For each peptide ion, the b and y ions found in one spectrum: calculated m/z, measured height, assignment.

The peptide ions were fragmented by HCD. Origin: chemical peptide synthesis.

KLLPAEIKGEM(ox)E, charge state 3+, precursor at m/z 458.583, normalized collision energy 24
148.060 -- 10000 y1; 226.665 -- 519 b4^2; 242.186 -- 1818 b2; 262.184 -- 390 b5^2; 295.096 -- 1818 y2; 326.705 -- 1039 b6^2; 355.270 -- 8442 b3; 361.673 -- 909 y6^2
452.323 -- 3376 b4; 481.160 -- 909 y4; 510.239 -- 1039 y9^2; 523.360 -- 5845 b5; 540.327 -- 9219 b10^2; 609.255 -- 3376 y5; 613.844 -- 5845 b11^2; 652.403 -- 7271 b6
722.339 -- 3118 y6; 765.487 -- 1948 b7; 851.382 -- 1428 y7; 922.419 -- 260 y8

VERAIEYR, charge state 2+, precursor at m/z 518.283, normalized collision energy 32
175.119 -- 2400 y1; 229.118 -- 800 b2; 338.182 -- 10000 y2; 385.219 -- 1200 b3; 404.227 -- 2900 y6^2; 467.225 -- 700 y3; 569.341 -- 1400 b5; 580.309 -- 1100 y4
651.346 -- 3201 y5; 698.383 -- 9502 b6; 861.446 -- 1400 b7

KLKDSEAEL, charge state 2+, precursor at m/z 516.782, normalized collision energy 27
132.102 -- 3401 y1; 242.186 -- 800 b2; 261.145 -- 1700 y2; 332.182 -- 700 y3; 351.195 -- 200 b6^2; 370.281 -- 400 b3; 386.714 -- 1200 b7^2; 451.235 -- 10000 b8^2
485.308 -- 700 b4; 548.256 -- 400 y5; 572.340 -- 300 b5; 701.383 -- 2000 b6; 772.420 -- 7100 b7; 791.378 -- 1500 y7; 901.463 -- 6201 b8; 904.462 -- 2600 y8

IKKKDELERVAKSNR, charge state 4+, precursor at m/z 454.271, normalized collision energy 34
175.119 -- 500 y1; 242.186 -- 300 b2; 249.692 -- 200 b4^2; 289.162 -- 200 y2; 307.205 -- 400 b5^2; 358.212 -- 200 y9^3; 371.727 -- 200 b6^2; 376.194 -- 1000 y3
380.896 -- 100 b9^3; 401.226 -- 200 y10^3; 415.751 -- 500 y7^2; 428.269 -- 100 b7^2; 439.569 -- 200 y11^3; 480.273 -- 1300 y8^2; 482.267 -- 1000 y12^3; 504.289 -- 300 y4
524.965 -- 7798 y13^3; 536.815 -- 1700 y9^2; 567.664 -- 10000 y14^3; 575.326 -- 300 y5; 601.336 -- 2300 y10^2; 655.893 -- 100 b11^2; 658.849 -- 3301 y11^2; 674.394 -- 200 y6
722.897 -- 4299 y12^2; 786.944 -- 1500 y13^2

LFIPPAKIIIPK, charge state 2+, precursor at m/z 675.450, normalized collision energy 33
147.113 -- 700 y1; 244.166 -- 5498 y2; 261.160 -- 8398 b2; 357.250 -- 300 y3; 374.244 -- 500 b3; 440.305 -- 1100 y8^2; 470.334 -- 200 y4; 488.831 -- 10000 y9^2
545.373 -- 400 y10^2; 583.418 -- 200 y5; 711.513 -- 100 y6; 782.550 -- 200 y7; 879.603 -- 1500 y8; 976.655 -- 5400 y9; 993.650 -- 500 b9; 1089.739 -- 300 y10
1106.734 -- 600 b10

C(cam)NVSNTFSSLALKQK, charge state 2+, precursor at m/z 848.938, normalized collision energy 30
147.113 -- 2200 y1; 275.081 -- 10000 b2; 275.171 -- 1300 y2; 374.149 -- 5200 b3; 403.266 -- 2100 y3; 516.350 -- 900 y4; 587.388 -- 2200 y5; 700.472 -- 900 y6
787.504 -- 900 y7; 874.536 -- 3101 y8; 1021.604 -- 3501 y9; 1122.652 -- 2300 y10; 1236.695 -- 900 y11; 1323.727 -- 7002 y12; 1422.795 -- 1200 y13

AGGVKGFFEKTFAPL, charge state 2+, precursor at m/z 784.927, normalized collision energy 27
186.087 -- 200 b3; 229.155 -- 10000 y2; 285.156 -- 700 b4; 300.192 -- 1200 y3; 413.251 -- 200 b5; 470.272 -- 300 b6; 511.277 -- 100 b10^2; 561.801 -- 400 b11^2
617.341 -- 800 b7; 635.335 -- 500 b12^2; 642.853 -- 600 y11^2; 670.854 -- 2000 b13^2; 676.403 -- 200 y6; 719.380 -- 400 b14^2; 764.409 -- 600 b8; 893.452 -- 900 b9
952.514 -- 200 y8; 1021.547 -- 500 b10; 1122.594 -- 200 b11; 1156.604 -- 500 y10; 1269.663 -- 800 b12; 1284.699 -- 300 y11; 1340.700 -- 3999 b13

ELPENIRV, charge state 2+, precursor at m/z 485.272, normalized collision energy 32
118.086 -- 500 y1; 243.134 -- 600 b2; 274.187 -- 400 y2; 364.208 -- 10000 y6^2; 387.271 -- 400 y3; 420.751 -- 100 y7^2; 501.314 -- 3201 y4; 630.357 -- 3999 y5
727.410 -- 9399 y6; 840.494 -- 400 y7

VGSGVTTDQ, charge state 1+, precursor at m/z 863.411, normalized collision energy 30
147.076 -- 3999 y1; 262.103 -- 9800 y2; 301.151 -- 10000 b4; 363.151 -- 2800 y3; 400.219 -- 6401 b5; 464.199 -- 8599 y4; 501.267 -- 2100 b6; 717.341 -- 4199 b8

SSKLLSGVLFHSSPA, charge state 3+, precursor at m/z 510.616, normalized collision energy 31
175.071 -- 400 b2; 187.108 -- 10000 y2; 274.140 -- 300 y3; 303.166 -- 1100 b3; 337.198 -- 700 b7^2; 379.695 -- 1100 y7^2; 416.250 -- 2200 b4; 498.231 -- 1000 y5
529.334 -- 1899 b5; 585.338 -- 1500 b11^2; 616.366 -- 1000 b6; 628.854 -- 1899 b12^2; 645.299 -- 2900 y6; 672.370 -- 3999 b13^2; 673.388 -- 6099 b7; 758.383 -- 3601 y7
772.456 -- 2800 b8; 885.540 -- 600 b9; 1032.609 -- 400 b10

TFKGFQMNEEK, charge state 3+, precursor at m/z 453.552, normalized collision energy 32
147.113 -- 8398 y1; 249.123 -- 1899 b2; 276.155 -- 4800 y2; 291.158 -- 600 b5^2; 325.644 -- 400 y5^2; 355.187 -- 700 b6^2; 377.218 -- 500 b3; 405.198 -- 3301 y3
434.240 -- 2000 b4; 519.241 -- 10000 y4; 555.766 -- 5098 y9^2; 581.308 -- 2700 b5; 629.300 -- 2200 y10^2; 650.281 -- 9102 y5; 709.367 -- 2500 b6; 778.340 -- 800 y6
925.408 -- 800 y7; 982.430 -- 4199 y8